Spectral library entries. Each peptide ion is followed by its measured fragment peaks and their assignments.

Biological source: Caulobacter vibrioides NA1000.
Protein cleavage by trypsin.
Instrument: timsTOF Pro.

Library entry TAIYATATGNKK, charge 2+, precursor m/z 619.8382
BEGIN PEAKS
249.153 Th / 2.1
249.161 Th / 2.5
277.153 Th / 2.2 internal-IY
286.173 Th / 8.2 b(3)+
318.139 Th / 2.4
327.165 Th / 2.1
330.224 Th / 2.0
336.151 Th / 2.1 internal-YAT
378.196 Th / 2.1
390.251 Th / 2.1
395.718 Th / 3.0 y(8)++
396.227 Th / 2.2
408.197 Th / 2.1
421.243 Th / 3.6 a(4)+
446.268 Th / 6.3 y(4)+
449.236 Th / 8.5 b(4)+
451.730 Th / 2.0
477.256 Th / 8.9 y(9)++
492.283 Th / 3.1
535.297 Th / 2.0
547.319 Th / 14.3 y(5)+
597.826 Th / 2.0
602.831 Th / 2.8
603.311 Th / 2.3 b(6)-H2O+
611.818 Th / 2.7
622.031 Th / 13.8
644.323 Th / 2.9
679.300 Th / 3.3
719.399 Th / 42.5 y(7)+
772.430 Th / 14.9 y(8)-H2O+
790.438 Th / 49.7 y(8)+
790.463 Th / 3.8
935.496 Th / 3.4 y(9)-H2O+
936.471 Th / 3.0 y(9)-NH3+
953.502 Th / 8.1
953.505 Th / 56.9 y(9)+
1066.585 Th / 32.2 y(10)+
1137.616 Th / 9.9 y(11)+
1220.662 Th / 10.7
1238.667 Th / 100.0 p+
END PEAKS
Certainty: near certain, 99%

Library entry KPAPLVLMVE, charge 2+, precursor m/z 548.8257
BEGIN PEAKS
247.126 Th / 9.5 y(2)+
298.030 Th / 4.1
303.696 Th / 4.5
346.258 Th / 3.8
355.040 Th / 4.3
360.741 Th / 4.2
368.743 Th / 6.7
381.158 Th / 3.8
386.839 Th / 4.3
419.768 Th / 5.1
420.245 Th / 5.3
425.761 Th / 8.2 b(8)++
426.194 Th / 4.5
461.298 Th / 4.5
466.797 Th / 4.1
475.299 Th / 12.1 b(9)++
479.261 Th / 4.3
491.253 Th / 5.1 y(4)+
503.702 Th / 4.4
507.324 Th / 7.4 b(5)+
512.730 Th / 4.5
523.254 Th / 4.2
540.318 Th / 5.1
561.374 Th / 8.2
597.253 Th / 4.0
606.371 Th / 4.9
606.397 Th / 36.3 b(6)+
624.103 Th / 4.7
691.487 Th / 6.9 a(7)+
692.423 Th / 4.0
701.340 Th / 3.9
701.449 Th / 7.3
719.481 Th / 100.0 b(7)+
719.537 Th / 4.9
728.333 Th / 4.5
771.373 Th / 3.9
850.519 Th / 95.6 b(8)+
853.340 Th / 4.2
921.591 Th / 4.0 a(9)+
949.588 Th / 36.6 b(9)+
END PEAKS
Certainty: near certain, 98%